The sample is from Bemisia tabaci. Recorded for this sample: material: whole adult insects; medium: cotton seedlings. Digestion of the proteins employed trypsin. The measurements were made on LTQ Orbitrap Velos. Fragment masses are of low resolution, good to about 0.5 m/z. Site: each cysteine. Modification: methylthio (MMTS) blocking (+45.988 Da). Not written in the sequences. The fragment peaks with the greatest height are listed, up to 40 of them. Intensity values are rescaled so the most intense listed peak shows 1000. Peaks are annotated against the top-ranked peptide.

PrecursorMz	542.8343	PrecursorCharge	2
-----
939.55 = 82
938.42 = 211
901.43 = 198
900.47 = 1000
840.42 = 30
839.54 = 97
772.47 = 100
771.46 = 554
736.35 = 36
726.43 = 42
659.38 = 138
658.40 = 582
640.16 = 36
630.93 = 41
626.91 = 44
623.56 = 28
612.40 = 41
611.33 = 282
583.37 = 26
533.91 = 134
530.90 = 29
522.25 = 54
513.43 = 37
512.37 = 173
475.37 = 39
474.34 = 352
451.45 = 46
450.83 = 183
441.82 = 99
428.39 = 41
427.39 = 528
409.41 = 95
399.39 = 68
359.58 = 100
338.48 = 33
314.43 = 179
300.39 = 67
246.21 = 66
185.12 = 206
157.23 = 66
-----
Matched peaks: [(157.23, "a2"), (185.12, "b2"), (246.21, "y2"), (399.39, "a4"), (427.39, "b4"), (428.39, "b4 M+1"), (441.82, "y8-H2O++"), (450.83, "y8++"), (474.34, "y4"), (475.37, "y4 M+1"), (512.37, "a5"), (522.25, "b5-H2O"), (533.91, "p-H2O++"), (583.37, "a6"), (611.33, "b6"), (612.40, "b6 M+1"), (658.40, "y6"), (659.38, "y6 M+1"), (726.43, "b7"), (771.46, "y7"), (772.47, "y7 M+1"), (839.54, "b8"), (840.42, "b8 M+1"), (900.47, "y8"), (901.43, "y8 M+1"), (938.42, "b9"), (939.55, "b9 M+1")]
Candidate sequences:
* AIEILADIVK, very strong, 99%
Modifications: none; Monoisotopic mass: 1083.6540 Da; Mass error: +0.1 ppm; Matched intensity: 87%; Backbone bonds with an ion: 7 of 9; From protein: Mitochondrial-processing peptidase subunit beta (BEMITA_LOCUS2702, A0A9P0C9D3); Residues: 141-150; Protein's organism: Bemisia tabaci; Neutral mass: 1083.654 Da